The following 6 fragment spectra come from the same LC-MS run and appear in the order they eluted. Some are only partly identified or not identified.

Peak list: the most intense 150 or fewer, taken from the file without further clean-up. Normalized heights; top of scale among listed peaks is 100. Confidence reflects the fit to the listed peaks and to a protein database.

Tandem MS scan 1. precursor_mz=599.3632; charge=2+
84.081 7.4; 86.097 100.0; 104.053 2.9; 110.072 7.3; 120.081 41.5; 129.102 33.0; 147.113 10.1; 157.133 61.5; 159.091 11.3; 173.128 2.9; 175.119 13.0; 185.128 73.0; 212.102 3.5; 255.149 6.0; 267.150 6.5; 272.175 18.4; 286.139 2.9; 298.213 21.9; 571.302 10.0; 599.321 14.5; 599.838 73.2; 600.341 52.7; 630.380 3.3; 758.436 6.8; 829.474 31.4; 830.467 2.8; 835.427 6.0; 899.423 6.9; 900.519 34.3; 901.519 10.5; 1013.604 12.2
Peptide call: ALIAAQAELVAK, probability 0.85
Fragment ions:
y1	147.113
y6	630.380
y7	758.436
y8	829.474
y9	900.519
y10	1013.604
b2	185.128
b3	298.213
y1-H2O	129.102
a2	157.133
Imm-K-NH3	84.081
Imm-L/I	86.097
y9 isotope	901.519

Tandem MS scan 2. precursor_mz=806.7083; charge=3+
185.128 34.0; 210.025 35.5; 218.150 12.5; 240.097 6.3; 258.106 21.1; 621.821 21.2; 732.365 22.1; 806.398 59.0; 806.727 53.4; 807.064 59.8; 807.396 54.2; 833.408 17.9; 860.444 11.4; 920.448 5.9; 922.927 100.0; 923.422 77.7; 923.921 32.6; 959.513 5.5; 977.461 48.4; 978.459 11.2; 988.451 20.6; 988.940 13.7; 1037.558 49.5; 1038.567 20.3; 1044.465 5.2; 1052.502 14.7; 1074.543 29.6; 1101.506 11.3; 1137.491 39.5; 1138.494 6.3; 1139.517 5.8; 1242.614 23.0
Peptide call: ALEQMPEIDHNSPEAMGTFTAK as its M+1 isotope, probability 0.60
Fragment ions:
y2	218.150
y10	1052.502
y11	1139.517
y17²⁺	922.927
y18²⁺	988.451
b2	185.128
y17²⁺ isotope	923.422
y17²⁺ 2nd isotope	923.921

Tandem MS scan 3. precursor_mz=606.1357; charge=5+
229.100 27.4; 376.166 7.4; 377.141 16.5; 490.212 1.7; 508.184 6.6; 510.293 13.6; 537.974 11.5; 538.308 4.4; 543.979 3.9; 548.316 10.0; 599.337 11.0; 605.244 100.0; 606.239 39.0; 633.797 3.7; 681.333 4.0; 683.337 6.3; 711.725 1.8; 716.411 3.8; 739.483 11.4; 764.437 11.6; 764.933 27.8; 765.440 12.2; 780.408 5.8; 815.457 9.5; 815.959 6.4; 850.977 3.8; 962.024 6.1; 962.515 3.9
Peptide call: KQYNFVLPLSVNALLDKLAEEHQLSR as its M+1 isotope, probability 0.60
Fragment ions:
y17²⁺	962.024
y19³⁺	711.725
b5	681.333
b6	780.408
b15²⁺	850.977

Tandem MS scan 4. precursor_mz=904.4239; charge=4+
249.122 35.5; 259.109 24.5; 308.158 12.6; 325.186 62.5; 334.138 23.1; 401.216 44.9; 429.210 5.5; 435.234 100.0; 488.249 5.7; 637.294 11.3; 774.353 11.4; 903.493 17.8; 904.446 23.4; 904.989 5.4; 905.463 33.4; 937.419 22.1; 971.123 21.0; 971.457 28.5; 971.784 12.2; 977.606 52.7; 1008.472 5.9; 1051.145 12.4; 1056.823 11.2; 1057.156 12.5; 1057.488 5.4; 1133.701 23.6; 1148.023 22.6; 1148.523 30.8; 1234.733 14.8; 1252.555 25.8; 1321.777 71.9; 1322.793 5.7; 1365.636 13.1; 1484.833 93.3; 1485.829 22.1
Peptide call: EFGIEQGLMTTIHAYTN[+0.9840]DQVLTDVYHSDPYR, probability 0.50 or EFGIEQGLMTTIHAYTNDQ[+0.9840]VLTDVYHSDPYR, probability 0.25 or EFGIEQ[+0.9840]GLMTTIHAYTNDQVLTDVYHSDPYR, probability 0.05
Fragment ions for the leading candidate:
y3	435.234
y5	637.294
y6	774.353
y7	937.419
y10	1252.555
y11	1365.636
y19²⁺	1148.023
y25³⁺	971.123
y27³⁺	1056.823
b3	334.138
b2-H2O	259.109
b4-H2O	429.210
a2	249.122
y25³⁺ isotope	971.457
y25³⁺ 2nd isotope	971.784
y27³⁺ isotope	1057.156
y27³⁺ 2nd isotope	1057.488
y19²⁺ isotope	1148.523

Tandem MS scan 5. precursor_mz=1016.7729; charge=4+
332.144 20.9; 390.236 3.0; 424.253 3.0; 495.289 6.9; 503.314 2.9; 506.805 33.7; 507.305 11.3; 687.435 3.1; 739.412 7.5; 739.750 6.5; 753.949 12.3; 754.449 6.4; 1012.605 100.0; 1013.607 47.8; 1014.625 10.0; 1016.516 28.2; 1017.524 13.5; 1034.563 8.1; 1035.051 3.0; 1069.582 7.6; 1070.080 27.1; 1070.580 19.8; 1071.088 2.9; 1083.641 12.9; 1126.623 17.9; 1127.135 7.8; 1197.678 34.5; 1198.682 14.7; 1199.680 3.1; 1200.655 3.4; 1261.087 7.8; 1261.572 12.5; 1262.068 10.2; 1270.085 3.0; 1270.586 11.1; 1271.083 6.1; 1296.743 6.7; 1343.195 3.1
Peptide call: LSADEM[+15.9949]QGAC[+57.0215]FTISSLGHIGGTGFTPIVNAPEVAILGVSK as its M+3 isotope, probability 0.30 or LSSDEMQGAC[+57.0215]FTISSLGHIGGTGFTPIVNAPEVAILGVSK as its M+3 isotope, probability 0.25
Fragment ions for the leading candidate:
y4	390.236
y5	503.314
y7	687.435
y10	1012.605
y10²⁺	506.805
y11	1083.641
y12	1197.678
y13	1296.743
y15²⁺	753.949
int PIVN	424.253
int PIVNA	495.289
y10²⁺ isotope	507.305
y15²⁺ isotope	754.449
y10 isotope	1013.607
y12 isotope	1198.682
y12 2nd isotope	1199.680

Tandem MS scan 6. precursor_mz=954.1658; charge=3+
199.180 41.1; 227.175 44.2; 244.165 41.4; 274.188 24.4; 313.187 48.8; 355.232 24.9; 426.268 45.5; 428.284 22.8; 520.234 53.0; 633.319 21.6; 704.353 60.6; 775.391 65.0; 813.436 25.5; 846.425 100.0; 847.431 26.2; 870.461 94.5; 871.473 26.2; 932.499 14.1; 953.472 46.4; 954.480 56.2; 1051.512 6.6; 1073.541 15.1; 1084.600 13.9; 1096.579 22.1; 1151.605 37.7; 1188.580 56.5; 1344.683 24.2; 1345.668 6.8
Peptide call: LLLTMIEKFDGGPVGVDNLAAAISEER as its M+2 isotope, probability 0.90
Fragment ions:
y4	520.234
y5	633.319
y6	704.353
y7	775.391
y8	846.425
y10	1073.541
y11	1188.580
y13	1344.683
b2	227.175
a2	199.180
y8 isotope	847.431

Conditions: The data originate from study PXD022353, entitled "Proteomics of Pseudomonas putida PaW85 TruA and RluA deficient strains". Sample source (organism): Pseudomonas putida KT2440. Experimental condition: strain: PaW85 (KT2440 isogenic); material: whole cells; genotype: rluA deletion; medium: M9 glucose + casamino acids; time: mid-log phase. The digesting enzyme was trypsin. Analysis was carried out on LTQ Orbitrap XL.